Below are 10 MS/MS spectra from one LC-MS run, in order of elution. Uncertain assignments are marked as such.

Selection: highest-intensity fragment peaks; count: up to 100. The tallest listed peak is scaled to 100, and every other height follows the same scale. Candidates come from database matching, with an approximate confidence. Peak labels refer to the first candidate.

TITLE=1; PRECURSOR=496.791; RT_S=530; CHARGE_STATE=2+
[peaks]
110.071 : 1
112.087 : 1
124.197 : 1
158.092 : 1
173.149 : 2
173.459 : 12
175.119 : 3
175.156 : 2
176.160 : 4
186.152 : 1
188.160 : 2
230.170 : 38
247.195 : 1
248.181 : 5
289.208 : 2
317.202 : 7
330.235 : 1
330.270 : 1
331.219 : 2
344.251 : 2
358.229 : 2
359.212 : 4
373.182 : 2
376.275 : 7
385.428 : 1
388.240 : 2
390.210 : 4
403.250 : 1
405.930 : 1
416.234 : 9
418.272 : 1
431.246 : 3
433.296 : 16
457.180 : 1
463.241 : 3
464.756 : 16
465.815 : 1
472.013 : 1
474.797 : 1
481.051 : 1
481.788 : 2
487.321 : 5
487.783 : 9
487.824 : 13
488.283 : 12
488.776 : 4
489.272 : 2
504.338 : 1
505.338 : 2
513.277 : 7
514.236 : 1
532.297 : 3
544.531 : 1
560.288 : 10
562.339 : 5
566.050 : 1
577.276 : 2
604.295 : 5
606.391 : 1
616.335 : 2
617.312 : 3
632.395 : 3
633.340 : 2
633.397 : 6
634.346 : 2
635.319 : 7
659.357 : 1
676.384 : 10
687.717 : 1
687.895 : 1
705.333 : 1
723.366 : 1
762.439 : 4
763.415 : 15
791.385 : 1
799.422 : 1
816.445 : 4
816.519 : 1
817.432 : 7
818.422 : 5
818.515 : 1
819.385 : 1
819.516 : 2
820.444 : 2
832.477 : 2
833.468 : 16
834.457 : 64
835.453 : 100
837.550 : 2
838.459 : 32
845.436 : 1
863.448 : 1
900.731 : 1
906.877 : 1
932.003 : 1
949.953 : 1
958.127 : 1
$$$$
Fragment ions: nothing assigned
Call: no reliable match

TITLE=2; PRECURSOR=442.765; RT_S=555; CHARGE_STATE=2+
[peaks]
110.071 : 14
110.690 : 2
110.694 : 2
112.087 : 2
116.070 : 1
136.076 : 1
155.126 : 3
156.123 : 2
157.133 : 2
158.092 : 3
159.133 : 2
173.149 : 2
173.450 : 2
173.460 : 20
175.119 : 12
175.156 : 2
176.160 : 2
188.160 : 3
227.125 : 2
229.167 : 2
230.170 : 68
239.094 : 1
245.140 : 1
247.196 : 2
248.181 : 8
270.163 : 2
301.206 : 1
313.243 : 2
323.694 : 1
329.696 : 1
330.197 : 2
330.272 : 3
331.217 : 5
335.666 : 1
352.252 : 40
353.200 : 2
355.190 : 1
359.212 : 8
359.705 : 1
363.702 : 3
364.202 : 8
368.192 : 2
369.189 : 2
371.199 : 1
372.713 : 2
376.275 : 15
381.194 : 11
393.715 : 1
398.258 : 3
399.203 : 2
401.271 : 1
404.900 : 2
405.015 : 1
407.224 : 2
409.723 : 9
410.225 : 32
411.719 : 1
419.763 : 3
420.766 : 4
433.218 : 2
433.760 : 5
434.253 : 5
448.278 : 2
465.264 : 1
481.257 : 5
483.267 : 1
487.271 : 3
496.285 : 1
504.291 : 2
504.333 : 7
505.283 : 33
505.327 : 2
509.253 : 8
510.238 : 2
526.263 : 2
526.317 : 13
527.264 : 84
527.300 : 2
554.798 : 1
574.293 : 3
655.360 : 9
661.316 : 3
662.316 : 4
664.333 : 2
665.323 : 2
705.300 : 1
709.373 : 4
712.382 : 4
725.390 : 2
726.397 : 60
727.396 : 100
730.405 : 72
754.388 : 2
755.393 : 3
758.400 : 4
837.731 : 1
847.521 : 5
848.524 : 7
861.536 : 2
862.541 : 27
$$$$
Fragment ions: nothing assigned
Call: no confident match

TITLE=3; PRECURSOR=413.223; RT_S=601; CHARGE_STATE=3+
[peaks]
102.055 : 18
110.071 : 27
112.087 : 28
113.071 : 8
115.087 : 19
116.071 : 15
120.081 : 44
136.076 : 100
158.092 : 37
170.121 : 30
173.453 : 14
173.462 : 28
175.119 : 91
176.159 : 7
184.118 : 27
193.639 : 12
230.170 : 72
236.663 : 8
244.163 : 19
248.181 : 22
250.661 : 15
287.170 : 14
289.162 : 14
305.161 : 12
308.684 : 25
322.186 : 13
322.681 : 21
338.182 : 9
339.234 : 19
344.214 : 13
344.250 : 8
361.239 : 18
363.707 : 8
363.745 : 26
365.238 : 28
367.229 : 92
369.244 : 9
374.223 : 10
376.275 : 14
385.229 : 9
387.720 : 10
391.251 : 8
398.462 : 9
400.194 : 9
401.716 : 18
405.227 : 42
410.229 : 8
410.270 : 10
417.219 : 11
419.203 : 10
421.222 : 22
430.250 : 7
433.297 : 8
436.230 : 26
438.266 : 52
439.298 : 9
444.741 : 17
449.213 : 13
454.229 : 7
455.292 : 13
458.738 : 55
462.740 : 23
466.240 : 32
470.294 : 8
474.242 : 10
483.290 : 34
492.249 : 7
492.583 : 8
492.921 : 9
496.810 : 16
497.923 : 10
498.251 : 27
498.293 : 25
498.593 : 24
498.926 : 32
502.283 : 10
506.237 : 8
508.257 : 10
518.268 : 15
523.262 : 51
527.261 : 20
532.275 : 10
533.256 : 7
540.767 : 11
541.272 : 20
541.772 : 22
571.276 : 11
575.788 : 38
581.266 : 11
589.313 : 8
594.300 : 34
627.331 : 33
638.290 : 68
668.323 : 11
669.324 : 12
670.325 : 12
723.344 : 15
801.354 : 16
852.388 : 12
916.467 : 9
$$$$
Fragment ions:
mz,ion
102.055,E immonium
112.087,R-NH3 immonium
120.081,F immonium
158.092,y1-NH3
175.119,y1
230.170,whole tag
244.163,b2++
305.161,y2-NH3
308.684,b3++
322.186,y2
401.716,b5++
419.203,y3-NH3
436.230,y3
458.738,b6++
470.294,b2-NH3
523.262,b7-H2O++
532.275,b7++
916.467,b6
Call: (+229.16)-TREEGNFR [moderate, 65%]; anything else [very low, 35%]

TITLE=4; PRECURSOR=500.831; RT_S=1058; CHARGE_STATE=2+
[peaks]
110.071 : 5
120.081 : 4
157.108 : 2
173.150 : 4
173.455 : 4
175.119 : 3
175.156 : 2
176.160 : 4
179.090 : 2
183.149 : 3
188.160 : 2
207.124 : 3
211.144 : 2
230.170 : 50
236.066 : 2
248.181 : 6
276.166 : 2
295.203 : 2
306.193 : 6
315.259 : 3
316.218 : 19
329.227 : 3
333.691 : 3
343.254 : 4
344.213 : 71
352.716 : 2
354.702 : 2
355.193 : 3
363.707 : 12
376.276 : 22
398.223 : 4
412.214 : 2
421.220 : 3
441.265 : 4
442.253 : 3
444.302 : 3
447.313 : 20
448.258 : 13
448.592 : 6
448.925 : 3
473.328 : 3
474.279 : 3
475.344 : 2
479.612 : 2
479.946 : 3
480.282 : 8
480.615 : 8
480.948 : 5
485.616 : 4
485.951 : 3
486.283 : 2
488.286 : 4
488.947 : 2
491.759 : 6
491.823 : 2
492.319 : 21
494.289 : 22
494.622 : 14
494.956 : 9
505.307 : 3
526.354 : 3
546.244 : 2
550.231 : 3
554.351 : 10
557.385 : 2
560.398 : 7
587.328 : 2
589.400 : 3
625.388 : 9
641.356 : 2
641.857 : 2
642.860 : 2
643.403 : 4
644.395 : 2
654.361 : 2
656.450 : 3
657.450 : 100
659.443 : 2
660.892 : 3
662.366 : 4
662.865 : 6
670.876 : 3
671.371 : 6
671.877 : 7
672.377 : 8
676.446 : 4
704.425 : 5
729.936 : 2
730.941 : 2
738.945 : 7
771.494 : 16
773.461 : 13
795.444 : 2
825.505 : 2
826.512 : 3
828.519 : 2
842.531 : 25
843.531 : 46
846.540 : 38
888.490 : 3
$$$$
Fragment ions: nothing assigned
Call: unknown

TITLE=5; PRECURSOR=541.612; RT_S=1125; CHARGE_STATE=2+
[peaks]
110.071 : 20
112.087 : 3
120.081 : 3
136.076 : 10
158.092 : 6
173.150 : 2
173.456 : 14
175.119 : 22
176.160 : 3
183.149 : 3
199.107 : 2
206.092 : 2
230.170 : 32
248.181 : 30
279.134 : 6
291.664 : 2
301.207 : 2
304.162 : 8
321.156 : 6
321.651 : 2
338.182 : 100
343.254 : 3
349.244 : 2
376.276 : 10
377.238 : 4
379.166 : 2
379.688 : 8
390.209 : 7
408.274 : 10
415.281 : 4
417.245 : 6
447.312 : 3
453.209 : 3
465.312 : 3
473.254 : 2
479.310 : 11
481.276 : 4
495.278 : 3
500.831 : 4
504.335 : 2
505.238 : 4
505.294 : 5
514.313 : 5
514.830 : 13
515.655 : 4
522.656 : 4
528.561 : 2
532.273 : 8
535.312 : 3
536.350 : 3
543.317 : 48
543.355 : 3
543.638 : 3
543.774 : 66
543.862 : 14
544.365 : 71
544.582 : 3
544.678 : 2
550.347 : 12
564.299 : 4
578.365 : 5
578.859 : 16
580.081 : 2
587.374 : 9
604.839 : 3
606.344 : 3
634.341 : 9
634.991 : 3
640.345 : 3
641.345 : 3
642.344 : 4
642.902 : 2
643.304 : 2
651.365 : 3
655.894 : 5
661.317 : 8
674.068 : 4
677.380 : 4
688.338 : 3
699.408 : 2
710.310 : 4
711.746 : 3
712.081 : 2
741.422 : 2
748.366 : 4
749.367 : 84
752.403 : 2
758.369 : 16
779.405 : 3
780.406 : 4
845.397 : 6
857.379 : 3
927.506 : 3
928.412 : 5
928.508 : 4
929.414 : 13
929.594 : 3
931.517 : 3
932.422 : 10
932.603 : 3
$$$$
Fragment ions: nothing assigned
Call: unassigned

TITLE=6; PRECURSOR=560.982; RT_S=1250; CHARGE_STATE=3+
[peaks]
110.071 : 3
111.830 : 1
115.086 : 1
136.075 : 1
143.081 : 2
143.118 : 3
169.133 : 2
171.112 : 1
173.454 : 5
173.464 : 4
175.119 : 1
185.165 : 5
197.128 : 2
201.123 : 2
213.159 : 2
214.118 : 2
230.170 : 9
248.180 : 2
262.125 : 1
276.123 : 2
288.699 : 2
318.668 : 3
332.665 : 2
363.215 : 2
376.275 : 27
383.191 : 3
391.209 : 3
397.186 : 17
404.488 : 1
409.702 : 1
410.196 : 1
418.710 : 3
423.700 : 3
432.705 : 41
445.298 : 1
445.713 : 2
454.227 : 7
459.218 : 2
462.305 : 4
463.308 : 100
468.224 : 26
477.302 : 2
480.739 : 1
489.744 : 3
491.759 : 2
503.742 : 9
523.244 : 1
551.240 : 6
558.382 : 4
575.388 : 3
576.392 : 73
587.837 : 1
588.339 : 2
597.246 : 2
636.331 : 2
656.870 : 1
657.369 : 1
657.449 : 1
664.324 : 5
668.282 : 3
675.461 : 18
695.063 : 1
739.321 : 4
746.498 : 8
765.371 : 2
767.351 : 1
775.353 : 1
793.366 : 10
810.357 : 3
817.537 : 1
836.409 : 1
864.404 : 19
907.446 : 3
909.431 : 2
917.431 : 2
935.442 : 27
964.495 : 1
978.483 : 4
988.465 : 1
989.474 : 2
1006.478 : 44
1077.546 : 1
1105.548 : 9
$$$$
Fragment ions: nothing assigned
Call: no peptide assigned

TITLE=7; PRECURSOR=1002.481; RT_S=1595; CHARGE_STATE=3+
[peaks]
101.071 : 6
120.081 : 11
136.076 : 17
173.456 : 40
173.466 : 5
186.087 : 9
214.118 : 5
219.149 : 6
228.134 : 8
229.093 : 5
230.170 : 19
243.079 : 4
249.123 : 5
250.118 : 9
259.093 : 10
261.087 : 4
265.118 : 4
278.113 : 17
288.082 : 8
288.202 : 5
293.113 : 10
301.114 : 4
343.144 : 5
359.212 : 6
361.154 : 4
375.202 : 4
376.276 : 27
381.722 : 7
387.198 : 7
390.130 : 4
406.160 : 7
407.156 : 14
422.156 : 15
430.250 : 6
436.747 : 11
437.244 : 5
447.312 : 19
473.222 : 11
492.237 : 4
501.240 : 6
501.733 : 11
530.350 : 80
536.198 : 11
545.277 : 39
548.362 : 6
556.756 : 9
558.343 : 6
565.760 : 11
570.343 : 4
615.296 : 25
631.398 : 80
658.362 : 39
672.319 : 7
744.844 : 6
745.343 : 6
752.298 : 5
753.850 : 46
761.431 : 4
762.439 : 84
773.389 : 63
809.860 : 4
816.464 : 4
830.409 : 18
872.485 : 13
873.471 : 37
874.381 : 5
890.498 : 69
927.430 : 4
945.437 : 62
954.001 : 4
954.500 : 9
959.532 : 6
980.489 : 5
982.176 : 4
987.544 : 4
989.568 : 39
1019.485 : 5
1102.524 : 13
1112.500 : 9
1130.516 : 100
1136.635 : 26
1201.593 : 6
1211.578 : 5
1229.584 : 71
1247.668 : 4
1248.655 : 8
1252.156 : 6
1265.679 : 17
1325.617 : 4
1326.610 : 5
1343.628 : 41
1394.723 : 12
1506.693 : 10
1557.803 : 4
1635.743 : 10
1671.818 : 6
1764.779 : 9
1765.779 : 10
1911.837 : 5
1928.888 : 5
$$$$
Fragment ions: nothing assigned
Call: unknown

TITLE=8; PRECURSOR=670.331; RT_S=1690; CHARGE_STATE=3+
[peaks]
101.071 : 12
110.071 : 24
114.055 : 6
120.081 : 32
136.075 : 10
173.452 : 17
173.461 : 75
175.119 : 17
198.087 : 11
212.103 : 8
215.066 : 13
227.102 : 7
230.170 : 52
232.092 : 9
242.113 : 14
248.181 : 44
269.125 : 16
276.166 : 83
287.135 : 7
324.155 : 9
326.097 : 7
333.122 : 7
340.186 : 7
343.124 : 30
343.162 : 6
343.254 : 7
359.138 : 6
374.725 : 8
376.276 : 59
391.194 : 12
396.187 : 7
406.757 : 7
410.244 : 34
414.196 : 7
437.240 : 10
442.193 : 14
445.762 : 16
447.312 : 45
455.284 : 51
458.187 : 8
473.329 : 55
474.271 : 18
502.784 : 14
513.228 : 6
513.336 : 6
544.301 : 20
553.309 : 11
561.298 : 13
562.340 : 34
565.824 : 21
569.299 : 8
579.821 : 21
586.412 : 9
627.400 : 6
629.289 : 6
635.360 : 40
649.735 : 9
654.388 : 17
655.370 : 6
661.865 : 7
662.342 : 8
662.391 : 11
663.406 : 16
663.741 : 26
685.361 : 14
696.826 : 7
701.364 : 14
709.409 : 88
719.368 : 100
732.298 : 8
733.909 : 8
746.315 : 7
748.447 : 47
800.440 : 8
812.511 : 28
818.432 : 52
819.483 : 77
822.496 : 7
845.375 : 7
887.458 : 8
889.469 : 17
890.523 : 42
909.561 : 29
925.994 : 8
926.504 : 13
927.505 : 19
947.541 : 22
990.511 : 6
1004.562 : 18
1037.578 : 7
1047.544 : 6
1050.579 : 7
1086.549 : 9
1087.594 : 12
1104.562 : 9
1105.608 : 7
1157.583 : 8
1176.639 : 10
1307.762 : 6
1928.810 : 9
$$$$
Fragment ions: nothing assigned
Call: unassigned

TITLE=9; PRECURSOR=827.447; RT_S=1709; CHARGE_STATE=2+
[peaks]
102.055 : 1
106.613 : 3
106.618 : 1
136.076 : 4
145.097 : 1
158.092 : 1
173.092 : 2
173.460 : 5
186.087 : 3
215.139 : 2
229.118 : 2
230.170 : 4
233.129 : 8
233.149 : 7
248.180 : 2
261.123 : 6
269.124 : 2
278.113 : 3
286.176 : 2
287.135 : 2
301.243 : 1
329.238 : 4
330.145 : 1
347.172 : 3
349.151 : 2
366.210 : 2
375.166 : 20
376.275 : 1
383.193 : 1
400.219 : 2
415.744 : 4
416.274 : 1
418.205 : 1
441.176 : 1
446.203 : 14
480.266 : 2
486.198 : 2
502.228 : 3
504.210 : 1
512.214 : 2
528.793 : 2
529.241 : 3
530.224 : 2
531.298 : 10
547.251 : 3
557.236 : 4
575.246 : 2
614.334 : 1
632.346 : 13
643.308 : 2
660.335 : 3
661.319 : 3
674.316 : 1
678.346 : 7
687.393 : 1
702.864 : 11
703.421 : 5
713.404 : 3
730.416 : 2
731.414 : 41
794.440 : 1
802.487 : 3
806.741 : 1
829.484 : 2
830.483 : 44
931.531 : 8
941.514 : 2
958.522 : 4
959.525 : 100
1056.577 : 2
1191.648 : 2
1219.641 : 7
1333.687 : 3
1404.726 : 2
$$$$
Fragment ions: nothing assigned
Call: unidentified

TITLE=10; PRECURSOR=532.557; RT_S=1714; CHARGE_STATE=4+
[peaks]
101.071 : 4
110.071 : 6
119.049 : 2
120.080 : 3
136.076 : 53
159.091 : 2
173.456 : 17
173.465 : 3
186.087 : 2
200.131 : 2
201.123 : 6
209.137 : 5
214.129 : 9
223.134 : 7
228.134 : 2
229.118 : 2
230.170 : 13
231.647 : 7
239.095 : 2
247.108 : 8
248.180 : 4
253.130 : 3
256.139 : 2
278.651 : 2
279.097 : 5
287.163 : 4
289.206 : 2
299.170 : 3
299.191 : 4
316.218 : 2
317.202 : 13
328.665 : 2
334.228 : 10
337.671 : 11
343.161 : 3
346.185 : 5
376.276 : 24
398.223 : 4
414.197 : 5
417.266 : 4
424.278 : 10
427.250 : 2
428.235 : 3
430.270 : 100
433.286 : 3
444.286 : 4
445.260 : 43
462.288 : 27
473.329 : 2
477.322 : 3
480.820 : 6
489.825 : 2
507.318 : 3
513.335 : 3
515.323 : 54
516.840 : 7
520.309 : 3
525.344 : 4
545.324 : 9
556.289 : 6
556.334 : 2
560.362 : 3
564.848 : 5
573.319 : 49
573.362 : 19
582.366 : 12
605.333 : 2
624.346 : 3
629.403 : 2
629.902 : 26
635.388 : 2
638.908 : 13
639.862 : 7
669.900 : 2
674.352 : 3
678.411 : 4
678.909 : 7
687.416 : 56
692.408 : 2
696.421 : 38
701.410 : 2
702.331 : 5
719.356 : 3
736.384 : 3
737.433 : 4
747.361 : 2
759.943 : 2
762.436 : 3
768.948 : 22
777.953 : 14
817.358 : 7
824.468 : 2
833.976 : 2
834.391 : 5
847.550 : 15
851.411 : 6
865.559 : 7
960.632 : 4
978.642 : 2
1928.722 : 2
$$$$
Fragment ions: nothing assigned
Call: no peptide assigned

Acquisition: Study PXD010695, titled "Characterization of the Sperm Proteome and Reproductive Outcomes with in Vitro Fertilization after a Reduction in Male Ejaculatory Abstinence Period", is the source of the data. The material is from Homo sapiens. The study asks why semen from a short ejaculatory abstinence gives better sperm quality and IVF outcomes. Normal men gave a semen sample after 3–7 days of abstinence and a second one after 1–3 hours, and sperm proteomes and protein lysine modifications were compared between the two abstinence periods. Sperm proteins digested with trypsin; label-free LC-MS/MS proteomics and analysis of lysine modifications (trimethyl, butyryl, propionyl, malonyl). Conditions of this sample: material: sperm from semen; clinical group: normal. Digested with trypsin. Fragmentation was carried out by HCD, with Orbitrap Fusion as the instrument.